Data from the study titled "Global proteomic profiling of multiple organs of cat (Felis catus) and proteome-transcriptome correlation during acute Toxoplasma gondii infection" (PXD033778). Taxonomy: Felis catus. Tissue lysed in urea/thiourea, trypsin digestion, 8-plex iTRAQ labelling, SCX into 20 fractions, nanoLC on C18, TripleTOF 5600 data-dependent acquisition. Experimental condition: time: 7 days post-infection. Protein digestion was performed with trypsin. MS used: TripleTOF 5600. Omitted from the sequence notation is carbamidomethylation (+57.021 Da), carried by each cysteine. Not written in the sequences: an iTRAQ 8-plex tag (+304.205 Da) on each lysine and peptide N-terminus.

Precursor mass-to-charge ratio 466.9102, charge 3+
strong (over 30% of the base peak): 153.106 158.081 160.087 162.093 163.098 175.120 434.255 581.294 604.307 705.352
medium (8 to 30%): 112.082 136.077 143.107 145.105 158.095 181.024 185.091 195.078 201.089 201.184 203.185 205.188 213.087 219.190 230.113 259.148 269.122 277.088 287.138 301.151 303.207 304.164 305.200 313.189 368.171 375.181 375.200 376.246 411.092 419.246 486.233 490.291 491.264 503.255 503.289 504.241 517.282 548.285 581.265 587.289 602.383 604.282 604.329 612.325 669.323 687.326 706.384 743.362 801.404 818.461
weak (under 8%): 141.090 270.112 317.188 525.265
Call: EM[+15.9949]LTTQAER
P(correct): 99%
Chemical formula: C50[13C]7H99N16[15N]O21S; Calculated monoisotopic mass: 1397.7127 Da; Precursor error: -2.8 ppm; Intensity explained: 34%; Backbone bonds with an ion: 8 of 8; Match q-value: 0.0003
Peak assignments: [(158.095, "y(1)-17"), (175.120, "y(1)"), (287.138, "y(2)-17"), (301.151, "internal TQA"), (304.164, "y(2)"), (375.200, "y(3)"), (434.255, "b(1)"), (486.233, "y(4)-17"), (503.255, "y(4)"), (581.294, "b(2)"), (587.289, "y(5)-17"), (604.307, "y(5)"), (705.352, "y(6)"), (801.404, "y(7)-17")]